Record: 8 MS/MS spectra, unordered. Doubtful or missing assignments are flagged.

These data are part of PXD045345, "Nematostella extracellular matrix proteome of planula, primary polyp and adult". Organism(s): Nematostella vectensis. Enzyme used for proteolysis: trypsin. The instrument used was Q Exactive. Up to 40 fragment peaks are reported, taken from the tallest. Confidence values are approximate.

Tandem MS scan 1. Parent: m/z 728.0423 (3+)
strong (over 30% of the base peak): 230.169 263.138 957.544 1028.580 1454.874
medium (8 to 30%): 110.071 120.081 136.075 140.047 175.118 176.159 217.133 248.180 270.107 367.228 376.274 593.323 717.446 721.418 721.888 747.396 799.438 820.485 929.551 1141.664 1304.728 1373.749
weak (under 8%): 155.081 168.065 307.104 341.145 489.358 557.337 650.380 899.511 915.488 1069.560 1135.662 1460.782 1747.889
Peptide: [+229.1629]-VSPHAVHALYSSPGDATPF
Certainty: 99%
Error: -0.3 ppm | Explained intensity: 66% | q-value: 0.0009 | Source protein: non-specific serine/threonine protein kinase (NEMVEDRAFT_v1g208907, A7S9N0) | Position in protein: 1205-1223 | Measured neutral mass: 2181.105 Da | Specificity: one end was not made by the enzyme | Stretches of unproven order: V1-H4, S11-D15, A16-T17, P18-F19
Explained peaks: 263.138 (y2), 650.380 (b4), 721.418 (b5), 820.485 (b6), 957.544 (b7), 1028.580 (b8), 1141.664 (b9), 1304.728 (b10), 1747.889 (b15), 1373.749 (b11-H2O), 1460.782 (b12-H2O), 929.551 (a7), 155.081 (int. PG), 270.107 (int. PGD), 341.145 (int. PGDA), 110.071 (immonium H), 120.081 (immonium F), 136.075 (immonium Y), 230.169 (whole tag)

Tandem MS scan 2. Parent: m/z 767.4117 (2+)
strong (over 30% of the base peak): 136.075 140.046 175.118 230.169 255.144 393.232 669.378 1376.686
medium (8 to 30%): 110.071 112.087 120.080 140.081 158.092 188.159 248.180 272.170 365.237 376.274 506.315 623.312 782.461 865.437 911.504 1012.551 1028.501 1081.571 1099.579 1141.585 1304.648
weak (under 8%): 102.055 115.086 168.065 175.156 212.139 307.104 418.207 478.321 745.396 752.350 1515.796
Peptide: [+229.1629]-YIYIETSYPR
Certainty: 99%
Error: +0.7 ppm | Explained intensity: 73% | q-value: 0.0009 | Source protein: Uncharacterized protein (NEMVEDRAFT_v1g198667, A7RL30) | Measured neutral mass: 1532.809 Da | Specificity: one end was not made by the enzyme | Stretches of unproven order: none
Explained peaks: 175.118 (y1), 272.170 (y2), 623.312 (y5), 752.350 (y6), 865.437 (y7), 1028.501 (y8), 1141.585 (y9), 393.232 (b1), 506.315 (b2), 669.378 (b3), 782.461 (b4), 911.504 (b5), 1012.551 (b6), 1099.579 (b7), 158.092 (y1-NH3), 255.144 (y2-NH3), 418.207 (y3-NH3), 1081.571 (b7-H2O), 365.237 (a1), 478.321 (a2), 102.055 (immonium E), 112.087 (immonium R-NH3), 136.075 (immonium Y), 230.169 (whole tag)

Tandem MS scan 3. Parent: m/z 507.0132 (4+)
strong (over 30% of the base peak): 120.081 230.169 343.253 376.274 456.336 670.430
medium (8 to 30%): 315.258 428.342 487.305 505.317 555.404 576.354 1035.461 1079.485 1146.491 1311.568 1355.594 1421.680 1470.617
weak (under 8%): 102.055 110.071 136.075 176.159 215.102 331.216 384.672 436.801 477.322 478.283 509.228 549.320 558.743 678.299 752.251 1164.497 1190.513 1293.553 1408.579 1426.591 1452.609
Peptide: [+229.1629]-LIVDFESYNTAEK[+229.1629] plus a calcium ion in place of two protons (+37.947 Da), site not determined
Certainty: 90%
Source protein: VWFA domain-containing protein (NEMVEDRAFT_v1g94320, A7RUS4) | Position in protein: 66-78 | Measured neutral mass: 2024.024 Da
Explained peaks: 376.274 (y1), 505.317 (y2), 576.354 (y3), 1355.594 (y9), 678.299 (y9^2), 1470.617 (y10), 343.253 (b1), 456.336 (b2), 555.404 (b3), 670.430 (b4), 487.305 (y2-H2O), 1190.513 (y8-H2O), 1452.609 (y10-H2O), 315.258 (a1), 428.342 (a2), 215.102 (int. VD), 102.055 (immonium E), 120.081 (immonium F), 136.075 (immonium Y), 230.169 (whole tag)

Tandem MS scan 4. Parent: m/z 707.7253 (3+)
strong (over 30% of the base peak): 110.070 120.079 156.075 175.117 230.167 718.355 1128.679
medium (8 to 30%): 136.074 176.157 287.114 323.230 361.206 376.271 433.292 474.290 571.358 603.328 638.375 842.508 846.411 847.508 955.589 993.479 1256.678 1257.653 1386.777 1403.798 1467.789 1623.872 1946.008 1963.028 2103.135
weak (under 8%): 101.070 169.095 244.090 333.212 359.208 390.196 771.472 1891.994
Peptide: none found
Measured neutral mass: 2120.154 Da

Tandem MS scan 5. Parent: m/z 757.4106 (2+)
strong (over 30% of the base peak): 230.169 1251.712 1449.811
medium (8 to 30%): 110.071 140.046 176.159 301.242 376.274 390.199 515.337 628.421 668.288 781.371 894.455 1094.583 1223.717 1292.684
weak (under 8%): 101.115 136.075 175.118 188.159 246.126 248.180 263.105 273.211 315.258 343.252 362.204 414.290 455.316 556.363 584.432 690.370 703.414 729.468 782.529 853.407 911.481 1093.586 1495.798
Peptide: [+229.1629]-C[+57.0215]YDLLK[+229.1629]P[+15.9949]M
Certainty: 65%
Competing matches: [+229.1629]-C[+57.0215]YDLLK[+229.1629]PM[+15.9949] (30%)
Source protein: Enoyl reductase (ER) domain-containing protein (NEMVEDRAFT_v1g86996, A7RMP3) | Position in protein: 261-268 | Measured neutral mass: 1512.807 Da
Explained peaks for the leading candidate: 263.105 (y2), 390.199 (b1), 668.288 (b3), 781.371 (b4), 894.455 (b5), 1251.712 (b6), 362.204 (a1), 1223.717 (a6), 584.432 (int. LLK[+229.1629]), 136.075 (immonium Y), 230.169 (whole tag)

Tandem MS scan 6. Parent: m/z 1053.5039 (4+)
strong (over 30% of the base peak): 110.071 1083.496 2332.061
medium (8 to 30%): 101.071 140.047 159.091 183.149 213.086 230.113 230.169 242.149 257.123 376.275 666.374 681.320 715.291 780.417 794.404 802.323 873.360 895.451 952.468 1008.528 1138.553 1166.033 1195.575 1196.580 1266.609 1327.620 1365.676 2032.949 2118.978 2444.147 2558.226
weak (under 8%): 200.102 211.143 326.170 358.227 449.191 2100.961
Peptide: [+229.1629]-QC[+57.0215]YITGWGAVN[+0.9840]GHTQQSPDILQQAMLPIASHENC[+57.0215]R
Certainty: 60%
Competing matches: [+229.1629]-QC[+57.0215]YITGWGAVNGHTQQ[+0.9840]SPDILQQAMLPIASHENC[+57.0215]R (15%); [+229.1629]-QC[+57.0215]YITGWGAVNGHTQ[+0.9840]QSPDILQQAMLPIASHENC[+57.0215]R (10%)
Source protein: Peptidase S1 domain-containing protein (NEMVEDRAFT_v1g25829, A7RW60) | Position in protein: 126-160 | Measured neutral mass: 4209.986 Da
Explained peaks for the leading candidate: 449.191 (y3), 715.291 (y5), 802.323 (y6), 873.360 (y7), 1083.496 (y9), 1196.580 (y10), 1327.620 (y11), 358.227 (b1), 681.320 (b3), 794.404 (b4), 895.451 (b5), 952.468 (b6), 1138.553 (b7), 1195.575 (b8), 1266.609 (b9), 1365.676 (b10), 2118.978 (b17), 1166.033 (b19^2), 2444.147 (b20), 2100.961 (b17-H2O), 183.149 (int. LP-CO), 200.102 (int. QA), 211.143 (int. LP), 213.086 (int. PD), 230.113 (int. TQ), 242.149 (int. LQ), 257.123 (int. QQ), 326.170 (int. PDI), 101.071 (immonium Q), 110.071 (immonium H), 159.091 (immonium W), 230.169 (whole tag)

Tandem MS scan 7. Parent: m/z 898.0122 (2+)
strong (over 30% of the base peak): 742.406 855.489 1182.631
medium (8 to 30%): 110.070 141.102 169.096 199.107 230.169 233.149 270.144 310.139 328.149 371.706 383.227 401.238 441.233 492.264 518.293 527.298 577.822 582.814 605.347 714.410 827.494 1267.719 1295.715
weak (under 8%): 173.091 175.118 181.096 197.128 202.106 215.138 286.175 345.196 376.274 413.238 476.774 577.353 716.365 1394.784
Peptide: [+229.1629]-DFLHLPTEIVPATL
Certainty: 99%
Error: -1.8 ppm | Explained intensity: 90% | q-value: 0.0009 | Source protein: Plectin/eS10 N-terminal domain-containing protein (NEMVEDRAFT_v1g239161, A7RLM9) | Position in protein: 79-92 | Measured neutral mass: 1794.010 Da | Specificity: one end was not made by the enzyme | Stretches of unproven order: P6-T7, P11-A12, T13-L14
Explained peaks: 233.149 (y2), 401.238 (y4), 345.196 (b1), 492.264 (b2), 605.347 (b3), 742.406 (b4), 855.489 (b5), 527.298 (b7^2), 1182.631 (b8), 1295.715 (b9), 1394.784 (b10), 215.138 (y2-H2O), 286.175 (y3-H2O), 383.227 (y4-H2O), 518.293 (b7-H2O^2), 582.814 (b8-H2O^2), 577.353 (a3), 714.410 (a4), 827.494 (a5), 1267.719 (a9), 141.102 (int. PA-CO), 169.096 (int. PA), 173.091 (int. AT), 181.096 (int. PT-H2O), 197.128 (int. VP), 199.107 (int. PT), 270.144 (int. PAT), 310.139 (int. PTE-H2O), 328.149 (int. PTE), 441.233 (int. LPTE), 110.070 (immonium H), 230.169 (whole tag)

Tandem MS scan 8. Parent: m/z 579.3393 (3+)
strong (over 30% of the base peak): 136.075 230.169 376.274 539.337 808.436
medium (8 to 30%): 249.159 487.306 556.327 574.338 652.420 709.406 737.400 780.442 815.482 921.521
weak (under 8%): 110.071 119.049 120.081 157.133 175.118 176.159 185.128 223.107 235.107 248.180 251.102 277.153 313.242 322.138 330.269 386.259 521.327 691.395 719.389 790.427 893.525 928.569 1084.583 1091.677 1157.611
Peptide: K[+229.1629]ESYAIYIYK[+229.1629]
Certainty: 95%
Error: -0.1 ppm | Explained intensity: 94% | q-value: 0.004 | Measured neutral mass: 1734.996 Da | Stretches of unproven order: K1-E2
Explained peaks: 376.274 (y1), 539.337 (y2), 652.420 (y3), 815.482 (y4), 928.569 (y5), 487.306 (b2), 574.338 (b3), 737.400 (b4), 808.436 (b5), 921.521 (b6), 1084.583 (b7), 521.327 (y2-H2O), 556.327 (b3-H2O), 719.389 (b4-H2O), 790.427 (b5-H2O), 330.269 (a1), 709.406 (a4), 780.442 (a5), 893.525 (a6), 157.133 (int. AI-CO), 185.128 (int. AI), 223.107 (int. SY-CO), 235.107 (int. YA), 249.159 (int. IY-CO), 251.102 (int. SY), 277.153 (int. IY), 322.138 (int. SYA), 136.075 (immonium Y), 230.169 (whole tag)